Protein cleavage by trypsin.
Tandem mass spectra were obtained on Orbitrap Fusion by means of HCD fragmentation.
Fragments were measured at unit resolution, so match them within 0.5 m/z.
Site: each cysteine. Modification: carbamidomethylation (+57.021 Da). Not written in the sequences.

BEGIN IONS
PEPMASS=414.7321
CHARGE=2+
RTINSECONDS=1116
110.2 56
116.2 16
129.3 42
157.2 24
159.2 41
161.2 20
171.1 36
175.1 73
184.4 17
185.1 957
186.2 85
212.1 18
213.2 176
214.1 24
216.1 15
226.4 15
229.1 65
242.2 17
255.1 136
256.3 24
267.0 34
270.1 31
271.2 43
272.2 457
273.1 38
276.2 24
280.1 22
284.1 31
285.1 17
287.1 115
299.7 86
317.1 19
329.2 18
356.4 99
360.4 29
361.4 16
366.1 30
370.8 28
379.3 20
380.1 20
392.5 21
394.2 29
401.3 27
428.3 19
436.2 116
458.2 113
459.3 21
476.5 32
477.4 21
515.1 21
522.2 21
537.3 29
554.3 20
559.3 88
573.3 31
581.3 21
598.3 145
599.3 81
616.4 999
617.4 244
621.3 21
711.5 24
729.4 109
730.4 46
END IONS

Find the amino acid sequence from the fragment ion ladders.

The precursor ion (m/z 414.7321, charge 2+) has a neutral mass of 827.450 Da.

We read the y series from the C-terminus, starting from water plus a proton (19.018):
y1 175.1: +156.1 = R
y2 272.2: +97.1 = P
y3 401.3: +129.1 = E
y4 458.2: +56.9 = G
y5 559.3: +101.1 = T
y6 616.4: +57.1 = G
y7 729.4: +113.0 = L/I
Last y ion to whole peptide (MH+): 99.1 = V

b ladder (N-terminus first), start = proton (1.007):
b2 213.2: +212.2 = a gap (could be D + P, or L/I + V, in either order)
b3 270.1: +56.9 = G
b5 428.3: +158.2 = a gap (could be A + S, or G + T, in either order)
Step from the last b ion to MH+ less water: 382.1 = a stretch that the mass alone does not identify

The matched sequence, VLGTGEPR, has a theoretical mass of 827.450 Da. The masses do not tell L from I, so that choice is not read from the ladders.

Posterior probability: 0.99
Identified fragments:
175.1  y1
272.2  y2
401.3  y3
458.2  y4
559.3  y5
280.1  y5^2
616.4  y6
729.4  y7
213.2  b2
270.1  b3
428.3  b5
157.2  y1-18
255.1  y2-17
598.3  y6-18
299.7  y6-18^2
711.5  y7-18
356.4  y7-18^2
185.1  a2
459.3  y4+i
617.4  y6+i
730.4  y7+i